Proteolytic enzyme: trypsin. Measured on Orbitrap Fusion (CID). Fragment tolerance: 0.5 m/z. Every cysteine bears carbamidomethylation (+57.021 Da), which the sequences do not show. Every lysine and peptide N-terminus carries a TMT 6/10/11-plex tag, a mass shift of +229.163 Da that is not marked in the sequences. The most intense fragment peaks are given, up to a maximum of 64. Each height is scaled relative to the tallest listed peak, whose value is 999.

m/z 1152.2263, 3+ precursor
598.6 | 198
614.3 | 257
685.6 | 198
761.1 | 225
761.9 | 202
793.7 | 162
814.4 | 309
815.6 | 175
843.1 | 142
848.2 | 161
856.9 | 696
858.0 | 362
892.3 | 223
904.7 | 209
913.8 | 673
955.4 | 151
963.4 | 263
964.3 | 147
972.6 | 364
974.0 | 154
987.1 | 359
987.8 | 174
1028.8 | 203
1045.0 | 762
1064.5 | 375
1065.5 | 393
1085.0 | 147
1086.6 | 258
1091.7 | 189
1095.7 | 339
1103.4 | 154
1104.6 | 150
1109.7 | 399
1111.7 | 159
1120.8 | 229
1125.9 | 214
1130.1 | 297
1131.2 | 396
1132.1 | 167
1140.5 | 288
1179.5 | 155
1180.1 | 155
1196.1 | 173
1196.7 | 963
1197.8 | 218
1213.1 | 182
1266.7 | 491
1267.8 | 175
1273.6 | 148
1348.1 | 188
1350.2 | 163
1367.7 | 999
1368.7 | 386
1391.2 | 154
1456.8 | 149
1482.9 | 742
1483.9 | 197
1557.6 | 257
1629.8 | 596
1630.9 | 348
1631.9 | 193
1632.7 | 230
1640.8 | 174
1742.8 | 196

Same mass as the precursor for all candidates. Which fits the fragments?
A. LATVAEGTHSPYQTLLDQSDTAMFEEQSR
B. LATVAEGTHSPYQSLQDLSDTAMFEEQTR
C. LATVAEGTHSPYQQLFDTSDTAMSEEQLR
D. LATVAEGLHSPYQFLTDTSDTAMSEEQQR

LATVAEGTHSPYQQLFDTSDTAMSEEQLR, labeled C.

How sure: very strong
Identified fragments: 614.3 = b4, 685.6 = b5, 815.6 = y14(2+), 848.2 = b14-18(2+), 856.9 = b14(2+), 892.3 = y7, 904.7 = b15-18(2+), 913.8 = b15(2+), 972.6 = b8, 987.1 = b16(2+), 1045.0 = b17(2+), 1064.5 = y9, 1091.7 = b9-18, 1109.7 = b9, 1179.5 = y10, 1196.1 = b20(2+), 1196.7 = b10, 1197.8 = b10+i, 1266.7 = y11, 1267.8 = y11+i, 1348.1 = b23(2+), 1367.7 = y12, 1368.7 = y12+i, 1391.2 = b24(2+), 1456.8 = b12, 1482.9 = y13, 1483.9 = y13+i, 1629.8 = y14, 1630.9 = y14+i, 1640.8 = b28(2+), 1742.8 = y15